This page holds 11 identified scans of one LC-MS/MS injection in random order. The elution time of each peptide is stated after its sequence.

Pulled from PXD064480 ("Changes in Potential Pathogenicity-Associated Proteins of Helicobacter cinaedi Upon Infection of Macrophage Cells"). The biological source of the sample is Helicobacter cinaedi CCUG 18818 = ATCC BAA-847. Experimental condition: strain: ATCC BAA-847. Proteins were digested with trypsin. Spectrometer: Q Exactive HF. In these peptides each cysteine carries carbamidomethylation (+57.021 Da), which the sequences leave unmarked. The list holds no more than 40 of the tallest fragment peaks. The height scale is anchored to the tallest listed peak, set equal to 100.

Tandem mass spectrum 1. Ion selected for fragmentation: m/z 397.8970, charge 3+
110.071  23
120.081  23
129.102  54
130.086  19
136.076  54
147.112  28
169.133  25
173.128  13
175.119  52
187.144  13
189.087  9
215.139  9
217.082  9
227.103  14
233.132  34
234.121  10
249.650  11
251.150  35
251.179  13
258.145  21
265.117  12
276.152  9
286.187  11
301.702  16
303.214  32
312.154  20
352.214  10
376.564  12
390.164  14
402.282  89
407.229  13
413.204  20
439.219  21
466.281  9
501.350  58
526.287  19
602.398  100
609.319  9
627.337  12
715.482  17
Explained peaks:
ion	m/z
y1+	175.119
y2+	303.214
y3+	402.282
y4+	501.350
y4++	251.179
y5+	602.398
y5++	301.702
y6+	715.482
y8++	466.281
y2-NH3+	286.187
b3-CH4SO+	312.154
b4-CH4SO+	413.204
b5-CH4SO+	526.287
b6-CH4SO+	627.337
a2+	233.132
precursor-CH4SO+++	376.564
internal TI-CO	187.144
internal DT-CO	189.087
internal TI	215.139
internal DT	217.082
Putative peptide: M(ox)LDTITVVKR
P(correct): 99%
Retention time: 50.7 min

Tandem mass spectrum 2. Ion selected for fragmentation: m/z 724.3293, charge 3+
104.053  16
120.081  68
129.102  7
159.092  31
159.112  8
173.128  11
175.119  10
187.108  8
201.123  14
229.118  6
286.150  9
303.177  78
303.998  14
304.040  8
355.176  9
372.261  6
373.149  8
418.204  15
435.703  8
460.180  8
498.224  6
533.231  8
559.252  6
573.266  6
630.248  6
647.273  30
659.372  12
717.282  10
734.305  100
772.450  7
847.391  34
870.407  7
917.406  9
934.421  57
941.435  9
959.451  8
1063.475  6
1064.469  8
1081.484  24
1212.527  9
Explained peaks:
ion	m/z
y1+	175.119
y2+	303.177
y3+	418.204
y4+	533.231
y5+	647.273
y6+	734.305
y7+	847.391
y8+	934.421
y9+	1081.484
y10+	1212.527
b2+	187.108
b5+	559.252
b9+	959.451
y2-NH3+	286.150
y5-NH3+	630.248
y6-NH3+	717.282
y9-H2O+	1063.475
y9-NH3+	1064.469
b3-H2O+	355.176
b8-H2O+	870.407
b9-H2O+	941.435
a2+	159.112
internal SL-CO	173.128
internal SL	201.123
internal DI	229.118
internal WAD	373.149
internal SWAD	460.180
immonium M	104.053
immonium F	120.081
immonium W	159.092
Putative peptide: VSWADIESAMFSLSNDDQR
P(correct): 99%
Retention time: 125.0 min

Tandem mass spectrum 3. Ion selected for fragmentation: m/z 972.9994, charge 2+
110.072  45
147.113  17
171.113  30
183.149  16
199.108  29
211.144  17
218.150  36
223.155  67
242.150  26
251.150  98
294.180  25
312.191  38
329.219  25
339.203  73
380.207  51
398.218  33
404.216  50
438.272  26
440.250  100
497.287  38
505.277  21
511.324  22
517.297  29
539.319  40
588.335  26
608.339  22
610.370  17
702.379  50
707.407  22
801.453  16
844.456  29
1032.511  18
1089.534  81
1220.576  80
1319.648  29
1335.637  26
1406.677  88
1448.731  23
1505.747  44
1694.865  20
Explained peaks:
ion	m/z
y1+	147.113
y2+	218.150
y4+	404.216
y5+	517.297
y6+	588.335
y7+	702.379
y8+	801.453
y10+	1032.511
y11+	1089.534
y12+	1220.576
y13+	1319.648
y14+	1406.677
y15+	1505.747
b2+	199.108
b3+	312.191
b4+	440.250
b5+	539.319
b3-H2O+	294.180
b6-H2O+	608.339
b7-H2O+	707.407
a2+	171.113
a5+	511.324
internal PL-CO	183.149
internal PL	211.144
internal LQ	242.150
internal PLQ	339.203
internal PLQV	438.272
Putative peptide: TPLQVSVMGCAVNALGEAK
P(correct): 99%
Retention time: 112.2 min

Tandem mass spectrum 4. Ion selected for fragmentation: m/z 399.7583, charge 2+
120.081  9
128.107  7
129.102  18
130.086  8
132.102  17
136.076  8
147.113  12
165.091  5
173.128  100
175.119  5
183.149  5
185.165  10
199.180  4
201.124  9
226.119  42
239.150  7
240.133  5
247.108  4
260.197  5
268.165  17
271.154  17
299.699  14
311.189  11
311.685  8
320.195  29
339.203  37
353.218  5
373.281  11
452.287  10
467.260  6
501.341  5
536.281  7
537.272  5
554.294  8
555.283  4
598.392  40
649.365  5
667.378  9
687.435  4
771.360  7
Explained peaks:
ion	m/z
y1+	147.113
y2+	260.197
y3+	373.281
y4+	501.341
y5+	598.392
y5++	299.699
b2+	201.124
y1-H2O+	129.102
y1-NH3+	130.086
a2+	173.128
internal IPQ	339.203
internal IPQI	452.287
Putative peptide: SIPQILK
P(correct): 99%
Retention time: 65.9 min

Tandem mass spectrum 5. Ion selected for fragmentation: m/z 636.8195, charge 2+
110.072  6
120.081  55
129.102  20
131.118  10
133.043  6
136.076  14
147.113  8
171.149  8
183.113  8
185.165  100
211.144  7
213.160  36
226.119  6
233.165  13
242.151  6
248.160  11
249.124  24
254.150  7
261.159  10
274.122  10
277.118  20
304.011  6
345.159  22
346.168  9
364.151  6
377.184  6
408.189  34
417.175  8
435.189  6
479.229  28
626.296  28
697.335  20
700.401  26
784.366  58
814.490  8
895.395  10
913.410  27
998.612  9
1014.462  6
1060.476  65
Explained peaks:
ion	m/z
y1+	147.113
y2+	248.160
y3+	408.189
y4+	479.229
y5+	626.296
y6+	697.335
y7+	784.366
y8+	913.410
y9+	1060.476
b2+	213.160
y1-H2O+	129.102
y8-H2O+	895.395
a2+	185.165
internal IF-CO	233.165
internal FE-CO	249.124
internal IF	261.159
internal FE	277.118
internal FES	364.151
internal SAFA	377.184
internal FESA	435.189
immonium F	120.081
immonium C(cam)	133.043
Putative peptide: VIFESAFACTK
P(correct): 99%
Retention time: 86.2 min

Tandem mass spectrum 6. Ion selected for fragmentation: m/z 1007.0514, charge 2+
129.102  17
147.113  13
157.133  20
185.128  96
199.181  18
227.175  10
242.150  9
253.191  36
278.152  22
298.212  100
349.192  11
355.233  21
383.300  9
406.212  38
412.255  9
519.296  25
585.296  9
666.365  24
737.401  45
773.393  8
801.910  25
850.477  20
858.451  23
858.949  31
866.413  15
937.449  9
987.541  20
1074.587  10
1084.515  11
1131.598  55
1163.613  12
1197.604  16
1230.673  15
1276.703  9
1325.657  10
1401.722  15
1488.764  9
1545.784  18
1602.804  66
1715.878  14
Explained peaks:
ion	m/z
y1+	147.113
y2+	278.152
y3+	349.192
y4+	406.212
y5+	519.296
y6+	666.365
y7+	737.401
y8+	850.477
y9+	987.541
y10+	1074.587
y11+	1131.598
y12+	1230.673
y14+	1401.722
y15+	1488.764
y16+	1545.784
y16++	773.393
y17+	1602.804
y17++	801.910
y18+	1715.878
y18++	858.451
b2+	185.128
b3+	298.212
b13+	1163.613
b14+	1276.703
y1-H2O+	129.102
a2+	157.133
internal II-CO	199.181
internal II	227.175
internal LGA	242.150
internal AIIG	355.233
y18++ 13C	858.949
Putative peptide: IAIIGGSGNVGSHIAFLGAMK
P(correct): 99%
Retention time: 110.4 min

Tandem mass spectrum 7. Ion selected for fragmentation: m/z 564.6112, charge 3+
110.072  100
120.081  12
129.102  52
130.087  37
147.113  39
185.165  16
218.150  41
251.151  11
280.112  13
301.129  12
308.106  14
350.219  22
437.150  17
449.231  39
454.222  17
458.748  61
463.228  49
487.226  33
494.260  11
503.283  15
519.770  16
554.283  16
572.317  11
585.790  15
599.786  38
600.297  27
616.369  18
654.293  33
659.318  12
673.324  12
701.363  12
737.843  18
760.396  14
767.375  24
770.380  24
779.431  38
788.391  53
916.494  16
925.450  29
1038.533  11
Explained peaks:
ion	m/z
y1+	147.113
y2+	218.150
y4+	494.260
y5+	654.293
y6+	767.375
b4+	487.226
b6+	701.363
b7+	788.391
b8+	925.450
b8++	463.228
b9+	1038.533
b9++	519.770
b10++	599.786
b11++	673.324
b12++	737.843
y1-H2O+	129.102
y1-NH3+	130.087
b7-H2O+	770.380
b8-H2O++	454.222
a7+	760.396
internal HI	251.151
internal CF-CO	280.112
internal CF	308.106
internal CFE	437.150
immonium H	110.072
immonium F	120.081
Putative peptide: DRSQITSHICFEAK
P(correct): 99%
Probably co-isolated: VLHYLLNEK [z=2] - b3+ 350.219, y4+ 503.283, y5+ 616.369, y6+ 779.431, y7+ 916.494
Retention time: 56.0 min

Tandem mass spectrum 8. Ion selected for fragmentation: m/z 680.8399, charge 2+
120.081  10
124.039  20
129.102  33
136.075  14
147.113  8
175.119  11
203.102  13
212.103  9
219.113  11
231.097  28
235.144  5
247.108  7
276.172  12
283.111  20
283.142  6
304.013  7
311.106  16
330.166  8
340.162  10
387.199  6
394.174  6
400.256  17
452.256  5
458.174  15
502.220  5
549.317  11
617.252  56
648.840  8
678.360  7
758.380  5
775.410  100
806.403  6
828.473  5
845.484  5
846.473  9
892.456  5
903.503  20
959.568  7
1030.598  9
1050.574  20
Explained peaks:
ion	m/z
y1+	175.119
y4+	549.317
y5+	678.360
y6+	775.410
y7+	903.503
y7++	452.256
y8+	1050.574
b2+	311.106
b3+	458.174
y6-NH3+	758.380
b2-CH4SO+	247.108
b3-CH4SO+	394.174
a2+	283.111
precursor-CH4SO++	648.840
internal FK	276.172
immonium F	120.081
immonium Y	136.075
Putative peptide: M(ox)YFKPEFLNR
P(correct): 99%
Retention time: 73.8 min

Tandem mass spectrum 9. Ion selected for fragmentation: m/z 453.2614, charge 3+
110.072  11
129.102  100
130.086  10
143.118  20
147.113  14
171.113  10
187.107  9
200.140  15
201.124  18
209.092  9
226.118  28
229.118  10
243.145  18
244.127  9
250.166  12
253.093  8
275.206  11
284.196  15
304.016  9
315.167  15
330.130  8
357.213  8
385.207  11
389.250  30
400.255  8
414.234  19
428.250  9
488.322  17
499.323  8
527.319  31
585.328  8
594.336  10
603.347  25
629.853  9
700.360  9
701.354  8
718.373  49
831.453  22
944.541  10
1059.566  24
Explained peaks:
ion	m/z
y1+	147.113
y2+	275.206
y3+	389.250
y4+	488.322
y5+	603.347
y6+	718.373
y7+	831.453
y8+	944.541
y9+	1059.566
y10++	594.336
y11++	629.853
b2+	171.113
b4+	414.234
b5+	527.319
y1-H2O+	129.102
y1-NH3+	130.086
y6-H2O+	700.360
a2+	143.118
a5+	499.323
internal AK	200.140
internal DI-CO	201.124
internal DI	229.118
internal NK	243.145
internal KD	244.127
internal AKD	315.167
internal DDV	330.130
internal KDI	357.213
internal AKDI	428.250
Putative peptide: VAKDILDDVNKK
P(correct): 99%
Retention time: 44.2 min

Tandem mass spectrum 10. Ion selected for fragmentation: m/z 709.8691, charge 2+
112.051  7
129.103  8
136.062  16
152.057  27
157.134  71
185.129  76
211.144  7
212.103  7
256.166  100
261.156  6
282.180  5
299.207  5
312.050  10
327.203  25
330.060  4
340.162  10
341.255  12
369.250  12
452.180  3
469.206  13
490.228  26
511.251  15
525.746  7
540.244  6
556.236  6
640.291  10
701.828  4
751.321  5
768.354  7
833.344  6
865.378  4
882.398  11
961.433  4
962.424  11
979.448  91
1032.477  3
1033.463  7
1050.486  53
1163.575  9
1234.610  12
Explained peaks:
ion	m/z
y2+	261.156
y4+	511.251
y5+	640.291
y6+	768.354
y7+	882.398
y8+	979.448
y8++	490.228
y9+	1050.486
y9++	525.746
y10+	1163.575
y11+	1234.610
b2+	185.129
b3+	256.166
b4+	369.250
y1-H2O+	129.103
y6-NH3+	751.321
y7-NH3+	865.378
y8-H2O+	961.433
y8-NH3+	962.424
y9-H2O+	1032.477
y9-NH3+	1033.463
a2+	157.134
a4+	341.255
internal PN	212.103
internal IAP	282.180
internal PNQ	340.162
internal PNQE	469.206
internal PNQES	556.236
Putative peptide: AIAIAPNQESYNK
P(correct): 99%
Retention time: 55.3 min

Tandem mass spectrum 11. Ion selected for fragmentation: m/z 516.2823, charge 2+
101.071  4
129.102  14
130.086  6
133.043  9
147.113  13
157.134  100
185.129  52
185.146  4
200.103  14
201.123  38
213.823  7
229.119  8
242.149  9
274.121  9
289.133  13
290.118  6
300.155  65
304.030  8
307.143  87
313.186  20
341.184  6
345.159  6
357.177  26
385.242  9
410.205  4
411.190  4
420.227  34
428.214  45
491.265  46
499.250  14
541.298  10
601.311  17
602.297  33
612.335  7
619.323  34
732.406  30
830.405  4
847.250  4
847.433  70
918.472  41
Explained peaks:
ion	m/z
y1+	147.113
y2+	307.143
y3+	420.227
y4+	491.265
y5+	619.323
y6+	732.406
y7+	847.433
y8+	918.472
b2+	185.129
b3+	300.155
b5+	541.298
b6+	612.335
y1-H2O+	129.102
y1-NH3+	130.086
y2-H2O+	289.133
y2-NH3+	290.118
y5-NH3+	602.297
y7-NH3+	830.405
a2+	157.134
internal QA	200.103
internal DI-CO	201.123
internal DI	229.119
internal IQ	242.149
internal LC	274.121
internal IQA	313.186
internal ALC	345.159
internal DIQ	357.177
internal ADIQ	428.214
immonium Q	101.071
immonium C(cam)	133.043
Putative peptide: LADIQALCK
P(correct): 99%
Retention time: 64.1 min